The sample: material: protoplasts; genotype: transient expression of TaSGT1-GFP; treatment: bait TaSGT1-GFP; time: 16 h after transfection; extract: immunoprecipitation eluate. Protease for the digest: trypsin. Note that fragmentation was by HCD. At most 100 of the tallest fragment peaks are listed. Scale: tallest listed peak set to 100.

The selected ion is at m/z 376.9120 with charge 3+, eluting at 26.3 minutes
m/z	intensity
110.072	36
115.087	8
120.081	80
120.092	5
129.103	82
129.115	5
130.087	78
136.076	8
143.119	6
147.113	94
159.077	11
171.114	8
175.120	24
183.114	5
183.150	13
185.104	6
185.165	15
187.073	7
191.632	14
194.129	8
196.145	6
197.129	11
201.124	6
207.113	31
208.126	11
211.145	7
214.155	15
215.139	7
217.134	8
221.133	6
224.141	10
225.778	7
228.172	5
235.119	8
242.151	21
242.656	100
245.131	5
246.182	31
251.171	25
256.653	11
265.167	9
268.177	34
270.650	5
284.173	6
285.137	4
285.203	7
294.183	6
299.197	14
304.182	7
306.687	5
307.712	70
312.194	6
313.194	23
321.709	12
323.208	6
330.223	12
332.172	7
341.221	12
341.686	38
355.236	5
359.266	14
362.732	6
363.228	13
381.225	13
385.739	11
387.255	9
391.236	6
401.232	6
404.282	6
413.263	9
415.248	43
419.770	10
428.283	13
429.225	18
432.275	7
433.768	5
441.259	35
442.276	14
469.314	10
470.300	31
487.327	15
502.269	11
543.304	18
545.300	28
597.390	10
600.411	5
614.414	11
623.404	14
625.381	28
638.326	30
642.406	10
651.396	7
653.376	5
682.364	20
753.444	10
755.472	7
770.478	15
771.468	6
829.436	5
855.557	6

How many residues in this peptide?
A total of 9 residues.

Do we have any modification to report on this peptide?
Modifications to report: none.

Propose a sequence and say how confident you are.
KRFPLQLVK 99%

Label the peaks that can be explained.
  120.081 immonium F
  129.103 y1-H2O
  129.115 immonium R
  130.087 y1-NH3
  147.113 y1
  208.126 b3-NH3++
  228.172 y2-H2O
  246.182 y2
  256.653 b4-NH3++
  265.167 b4++
  268.177 b2-NH3
  285.203 b2
  313.194 b5-NH3++
  321.709 b5++
  341.221 QLV internal
  355.236 LQL internal
  359.266 y3
  385.739 b6++
  401.232 RFP internal
  404.282 a3
  415.248 b3-NH3
  432.275 b3
  433.768 b7-NH3++
  442.276 b7++
  469.314 y4-H2O
  470.300 y4-NH3
  487.327 y4
  600.411 y5
  614.414 a5
  625.381 b5-NH3
  642.406 b5
  753.444 b6-NH3
  770.478 b6

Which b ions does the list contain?
b2, b3, b4, b5, b6 and b7.

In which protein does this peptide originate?
Lipoxygenase (CFC21_079409, A0A9R1L1X6), residues 357 to 365; it is shared, with other genes numbering 7.

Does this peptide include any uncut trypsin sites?
Number missed: 2, directly after K1 and R2.